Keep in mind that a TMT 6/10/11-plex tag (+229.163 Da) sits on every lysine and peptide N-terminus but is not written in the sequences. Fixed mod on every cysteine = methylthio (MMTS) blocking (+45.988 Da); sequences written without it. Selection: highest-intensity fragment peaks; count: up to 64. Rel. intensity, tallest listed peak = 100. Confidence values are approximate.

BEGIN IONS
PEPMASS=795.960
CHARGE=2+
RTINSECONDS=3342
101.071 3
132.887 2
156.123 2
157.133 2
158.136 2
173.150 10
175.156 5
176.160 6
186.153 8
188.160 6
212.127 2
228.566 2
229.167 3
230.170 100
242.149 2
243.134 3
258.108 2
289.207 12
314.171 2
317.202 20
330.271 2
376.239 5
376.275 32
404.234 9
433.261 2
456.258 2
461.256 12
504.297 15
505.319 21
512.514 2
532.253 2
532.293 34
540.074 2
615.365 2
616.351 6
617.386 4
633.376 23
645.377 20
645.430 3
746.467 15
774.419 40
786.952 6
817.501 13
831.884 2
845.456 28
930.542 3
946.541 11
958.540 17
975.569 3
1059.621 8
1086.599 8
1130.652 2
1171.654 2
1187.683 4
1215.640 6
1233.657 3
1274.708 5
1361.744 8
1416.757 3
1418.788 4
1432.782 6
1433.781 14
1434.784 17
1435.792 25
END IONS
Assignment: SSGALEALQEK
How sure: 99%
Lower-ranked matches: none close
Calculated monoisotopic mass: 1589.9030 Da; Taxon: Oryctolagus cuniculus
Peaks accounted for: [(230.170, "cleaved tag"), (774.419, "b_6"), (532.293, "b_4"), (376.275, "y_1"), (845.456, "b_7"), (633.376, "y_3"), (505.319, "y_2"), (645.377, "b_5"), (317.202, "b_1"), (958.540, "b_8"), (504.297, "a_4"), (746.467, "y_4"), (817.501, "y_5"), (289.207, "a_1"), (461.256, "b_3"), (946.541, "y_6"), (404.234, "b_2"), (1059.621, "y_7"), (1086.599, "b_9"), (1215.640, "b_10"), (786.952, "p-H2O++"), (616.351, "y_3-NH3"), (376.239, "a_2"), (1274.708, "y_10"), (617.386, "a_5"), (1187.683, "y_9"), (101.071, "immonium Q"), (243.134, "internal-LE"), (930.542, "a_8"), (314.171, "internal-ALE"), (433.261, "a_3"), (1130.652, "y_8"), (615.365, "y_3-H2O"), (258.108, "internal-QE"), (242.149, "internal-LQ")]

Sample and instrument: The biological source of the sample is Oryctolagus cuniculus. The protein sample was treated with trypsin for digestion. Spectra from Q Exactive, fragmentation method HCD.